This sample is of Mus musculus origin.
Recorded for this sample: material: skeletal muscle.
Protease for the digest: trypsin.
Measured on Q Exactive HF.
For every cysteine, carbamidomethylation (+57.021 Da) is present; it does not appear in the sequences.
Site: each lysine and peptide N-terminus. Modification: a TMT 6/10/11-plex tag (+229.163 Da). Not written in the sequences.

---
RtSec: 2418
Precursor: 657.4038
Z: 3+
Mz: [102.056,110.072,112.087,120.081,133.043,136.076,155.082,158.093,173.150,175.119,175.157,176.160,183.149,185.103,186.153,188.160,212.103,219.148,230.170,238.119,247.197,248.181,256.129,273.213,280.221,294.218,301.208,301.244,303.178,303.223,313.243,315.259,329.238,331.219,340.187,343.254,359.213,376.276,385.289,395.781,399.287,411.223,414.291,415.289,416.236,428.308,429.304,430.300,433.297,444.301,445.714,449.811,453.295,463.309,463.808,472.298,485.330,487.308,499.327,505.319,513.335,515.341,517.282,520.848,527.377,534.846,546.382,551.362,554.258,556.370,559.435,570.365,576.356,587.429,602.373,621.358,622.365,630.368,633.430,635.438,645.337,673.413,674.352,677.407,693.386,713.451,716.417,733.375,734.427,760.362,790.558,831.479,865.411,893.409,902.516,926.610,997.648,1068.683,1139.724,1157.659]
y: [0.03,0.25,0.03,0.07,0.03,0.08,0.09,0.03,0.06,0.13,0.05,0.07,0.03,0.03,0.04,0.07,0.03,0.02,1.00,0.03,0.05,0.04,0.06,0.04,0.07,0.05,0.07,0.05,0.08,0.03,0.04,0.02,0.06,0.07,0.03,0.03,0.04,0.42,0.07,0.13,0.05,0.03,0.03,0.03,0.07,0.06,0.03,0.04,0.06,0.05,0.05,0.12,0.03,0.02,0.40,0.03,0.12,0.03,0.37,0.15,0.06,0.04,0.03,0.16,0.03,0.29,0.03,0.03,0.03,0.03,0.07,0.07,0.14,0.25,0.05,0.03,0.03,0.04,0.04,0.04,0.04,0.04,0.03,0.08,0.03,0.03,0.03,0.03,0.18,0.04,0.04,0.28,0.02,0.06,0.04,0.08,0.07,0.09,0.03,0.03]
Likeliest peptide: KPLEAAAPGTAEK - 99%
Calculated monoisotopic mass: 1969.1817 Da | Precursor mass error: +4.0 ppm | Share of listed intensity explained: 54% | Cleavages seen: 11 of 12 | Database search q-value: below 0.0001 | Observed mass: 1969.190 Da | Stretches of unproven order: P2-L3
Peak identities: 376.276 [y1], 505.319 [y2], 576.356 [y3], 677.407 [y4], 734.427 [y5], 831.479 [y6], 902.516 [y7], 587.429 [b1], 294.218 [b1^2+], 399.287 [b3^2+], 926.610 [b4], 463.808 [b4^2+], 997.648 [b5], 499.327 [b5^2+], 1068.683 [b6], 534.846 [b6^2+], 1139.724 [b7], 570.365 [b7^2+], 487.308 [y2-H2O], 716.417 [y5-H2O], 559.435 [a1], 238.119 [internal-PGT-H2O], 256.129 [internal-PGT], 340.187 [internal-PLE], 411.223 [internal-PLEA], 102.056 [Imm-E], 230.170 [intact tag]